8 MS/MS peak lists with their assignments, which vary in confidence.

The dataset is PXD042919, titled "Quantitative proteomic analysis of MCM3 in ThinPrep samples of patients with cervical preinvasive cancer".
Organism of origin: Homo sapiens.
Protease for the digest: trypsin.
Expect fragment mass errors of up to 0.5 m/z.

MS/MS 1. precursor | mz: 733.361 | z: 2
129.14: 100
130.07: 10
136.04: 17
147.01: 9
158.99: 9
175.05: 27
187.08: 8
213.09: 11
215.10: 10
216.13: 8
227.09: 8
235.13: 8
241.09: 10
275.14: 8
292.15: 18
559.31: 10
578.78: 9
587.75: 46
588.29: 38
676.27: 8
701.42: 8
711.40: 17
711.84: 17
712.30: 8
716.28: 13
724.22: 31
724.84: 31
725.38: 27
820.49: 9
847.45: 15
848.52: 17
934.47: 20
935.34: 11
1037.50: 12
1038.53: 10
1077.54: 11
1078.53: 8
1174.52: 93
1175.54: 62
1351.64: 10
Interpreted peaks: 175.05 -> y1 | 275.14 -> b2-NH3 | 292.15 -> b2 | 578.78 -> y10-H2O^2 | 587.75 -> y10^2 | 701.42 -> y6-NH3 | 724.22 -> precursor-H2O^2 | 847.45 -> y7 | 934.47 -> y8 | 935.34 -> y8 isotope | 1077.54 -> y9 | 1078.53 -> y9 isotope | 1174.52 -> y10 | 1175.54 -> y10 isotope
Possible identities:
1. YKPE(+14.02)SEELTAER (prob. 0.40)
2. something else (prob. 0.60)

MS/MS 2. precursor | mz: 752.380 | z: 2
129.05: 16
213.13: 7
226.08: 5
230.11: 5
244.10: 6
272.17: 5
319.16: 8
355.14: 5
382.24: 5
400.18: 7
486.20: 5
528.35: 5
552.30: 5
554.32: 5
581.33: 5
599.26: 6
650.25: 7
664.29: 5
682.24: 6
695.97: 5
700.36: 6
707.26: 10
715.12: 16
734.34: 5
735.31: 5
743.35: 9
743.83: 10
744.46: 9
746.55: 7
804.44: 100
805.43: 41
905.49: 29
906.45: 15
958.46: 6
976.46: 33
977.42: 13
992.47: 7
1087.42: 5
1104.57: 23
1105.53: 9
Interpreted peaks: 244.10 -> a3 | 272.17 -> b3 | 319.16 -> y3 | 382.24 -> b4-H2O | 400.18 -> b4 | 528.35 -> b5 | 581.33 -> b6-H2O | 599.26 -> b6 | 650.25 -> y6 | 682.24 -> b7-H2O | 695.97 -> y14^2 | 700.36 -> b7 | 707.26 -> y7 | 743.35 -> precursor-H2O^2 | 804.44 -> y8 | 805.43 -> y8 isotope | 905.49 -> y9 | 906.45 -> y9 isotope | 958.46 -> y10-H2O | 976.46 -> y10 | 977.42 -> y10 isotope | 1087.42 -> y11-NH3 | 1104.57 -> y11 | 1105.53 -> y11 isotope
Possible identities:
1. IGTQQATPGPAYSGR (prob. 0.99)
Molecular formula: C64H102N20O22; Explained intensity: 76%; Specificity: one end was not made by the enzyme

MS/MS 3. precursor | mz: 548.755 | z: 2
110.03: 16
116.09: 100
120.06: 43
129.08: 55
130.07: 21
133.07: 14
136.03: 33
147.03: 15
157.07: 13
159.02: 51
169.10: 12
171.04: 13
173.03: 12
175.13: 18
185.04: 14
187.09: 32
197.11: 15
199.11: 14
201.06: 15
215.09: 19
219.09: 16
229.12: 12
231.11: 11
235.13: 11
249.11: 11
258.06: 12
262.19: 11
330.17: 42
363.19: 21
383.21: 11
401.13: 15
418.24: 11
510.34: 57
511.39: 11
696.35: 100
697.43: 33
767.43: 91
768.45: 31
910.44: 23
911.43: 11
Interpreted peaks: 120.06 -> F immonium | 157.07 -> y1-H2O | 169.10 -> b2-H2O | 175.13 -> y1 | 187.09 -> b2 | 262.19 -> y2 | 330.17 -> b3 | 363.19 -> y3 | 383.21 -> b4-H2O | 401.13 -> b4 | 510.34 -> y4 | 511.39 -> y4 isotope | 696.35 -> y5 | 697.43 -> y5 isotope | 767.43 -> y6 | 768.45 -> y6 isotope | 910.44 -> y7 | 911.43 -> y7 isotope
Possible identities:
1. DAE(+14.02)AWFTSR (prob. 0.90)
Molecular formula: C49H69N13O16; Explained intensity: 54%; Species: Homo sapiens

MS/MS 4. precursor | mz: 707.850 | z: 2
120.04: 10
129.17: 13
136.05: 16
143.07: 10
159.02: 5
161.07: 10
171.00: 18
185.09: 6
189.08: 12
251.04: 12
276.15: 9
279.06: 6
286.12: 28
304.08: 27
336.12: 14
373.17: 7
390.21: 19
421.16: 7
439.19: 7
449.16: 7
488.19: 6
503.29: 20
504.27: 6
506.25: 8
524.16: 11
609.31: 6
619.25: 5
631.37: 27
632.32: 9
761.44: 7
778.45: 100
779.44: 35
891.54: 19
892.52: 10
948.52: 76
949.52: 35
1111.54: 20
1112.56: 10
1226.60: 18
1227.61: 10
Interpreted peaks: 120.04 -> F immonium | 136.05 -> Y immonium | 161.07 -> a2 | 171.00 -> b2-H2O | 189.08 -> b2 or y1 | 276.15 -> y2 or a3 | 286.12 -> b3-H2O | 304.08 -> b3 | 373.17 -> y3-NH3 | 390.21 -> y3 | 439.19 -> a4 | 449.16 -> b4-H2O | 503.29 -> y4 | 504.27 -> y4 isotope | 506.25 -> b5-H2O | 524.16 -> b5 | 609.31 -> a6 | 619.25 -> b6-H2O | 631.37 -> y5 | 632.32 -> y5 isotope | 761.44 -> y6-NH3 | 778.45 -> y6 | 779.44 -> y6 isotope | 891.54 -> y7 | 892.52 -> y7 isotope | 948.52 -> y8 | 949.52 -> y8 isotope | 1111.54 -> y9 | 1112.56 -> y9 isotope | 1226.60 -> y10 or b11
Possible identities:
1. STDYGIFQINSR(+14.02) (prob. 0.80)
2. something else (prob. 0.20)

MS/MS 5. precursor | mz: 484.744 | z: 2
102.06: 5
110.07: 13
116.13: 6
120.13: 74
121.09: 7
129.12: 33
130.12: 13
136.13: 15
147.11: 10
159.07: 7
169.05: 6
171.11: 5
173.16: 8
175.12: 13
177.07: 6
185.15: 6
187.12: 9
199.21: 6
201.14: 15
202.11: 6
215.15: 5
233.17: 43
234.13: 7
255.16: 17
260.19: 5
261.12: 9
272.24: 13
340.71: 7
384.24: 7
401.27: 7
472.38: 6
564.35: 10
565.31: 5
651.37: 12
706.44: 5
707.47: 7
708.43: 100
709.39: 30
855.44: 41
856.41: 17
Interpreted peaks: no assignments
Possible identities: no peptide assigned

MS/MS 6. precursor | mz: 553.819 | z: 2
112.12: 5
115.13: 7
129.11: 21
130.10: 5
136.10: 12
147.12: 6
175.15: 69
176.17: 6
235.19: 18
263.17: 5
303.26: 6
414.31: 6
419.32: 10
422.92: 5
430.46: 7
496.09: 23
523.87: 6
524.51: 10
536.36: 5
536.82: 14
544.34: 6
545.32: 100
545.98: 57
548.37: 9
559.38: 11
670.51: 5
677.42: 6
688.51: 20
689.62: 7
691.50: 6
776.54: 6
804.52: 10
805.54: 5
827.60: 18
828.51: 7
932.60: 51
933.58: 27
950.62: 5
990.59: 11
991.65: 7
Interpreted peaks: 136.10 -> Y immonium | 175.15 -> y1 | 235.19 -> a2 | 263.17 -> b2 | 303.26 -> y2 | 419.32 -> b3 | 422.92 -> y6^2 | 548.37 -> b4 | 559.38 -> y4 | 670.51 -> y5-H2O | 688.51 -> y5 | 689.62 -> y5 isotope | 691.50 -> b5 | 776.54 -> a6 | 804.52 -> b6 | 805.54 -> b6 isotope | 827.60 -> y6-NH3 | 828.51 -> y6-NH3 isotope | 932.60 -> b7 | 933.58 -> b7 isotope | 990.59 -> y7-NH3 | 991.65 -> y7-NH3 isotope
Possible identities:
1. VYREE(+14.02)LKR (prob. 0.65)
2. VYRE(+14.02)ELKR (prob. 0.15)
3. something else (prob. 0.20)

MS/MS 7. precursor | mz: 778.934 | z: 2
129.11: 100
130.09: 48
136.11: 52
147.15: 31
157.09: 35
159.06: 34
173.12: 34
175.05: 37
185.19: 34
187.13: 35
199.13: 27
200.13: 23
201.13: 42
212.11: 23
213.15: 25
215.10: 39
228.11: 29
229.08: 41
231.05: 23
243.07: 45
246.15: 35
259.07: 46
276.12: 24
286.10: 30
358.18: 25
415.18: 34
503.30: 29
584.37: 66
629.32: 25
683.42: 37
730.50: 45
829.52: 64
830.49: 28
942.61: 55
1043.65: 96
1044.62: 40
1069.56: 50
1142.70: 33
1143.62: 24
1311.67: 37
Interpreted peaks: no assignments
Possible identities: not identified

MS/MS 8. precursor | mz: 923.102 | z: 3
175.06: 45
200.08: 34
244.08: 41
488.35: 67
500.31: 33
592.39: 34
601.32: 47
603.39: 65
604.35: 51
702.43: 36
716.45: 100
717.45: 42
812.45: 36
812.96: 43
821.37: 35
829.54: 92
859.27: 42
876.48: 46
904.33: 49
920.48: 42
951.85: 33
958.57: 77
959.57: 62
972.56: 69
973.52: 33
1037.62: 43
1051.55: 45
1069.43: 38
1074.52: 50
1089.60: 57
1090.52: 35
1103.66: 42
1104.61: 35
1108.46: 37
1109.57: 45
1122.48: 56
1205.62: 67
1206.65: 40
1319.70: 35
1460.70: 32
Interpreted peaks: 175.06 -> y1 | 244.08 -> b2 | 488.35 -> y4 | 601.32 -> b5 | 603.39 -> y5 | 716.45 -> y6 | 717.45 -> y6 isotope | 829.54 -> y7 | 859.27 -> y15^2 | 904.33 -> b7 | 958.57 -> y8 | 1051.55 -> b8 | 1089.60 -> y9 | 1090.52 -> y9 isotope | 1122.48 -> b9
Possible identities:
1. SRELDE(+14.02)C(+57.02)FAQANDQMEILDSLIR (prob. 0.40)
2. SRE(+14.02)LDEC(+57.02)FAQANDQMEILDSLIR (prob. 0.25)
3. SR(+14.02)ELDEC(+57.02)FAQANDQMEILDSLIR (prob. 0.15)
4. SRELDEC(+57.02)FAQANDQME(+14.02)ILDSLIR (prob. 0.05)
5. something else (prob. 0.15)
Species: Homo sapiens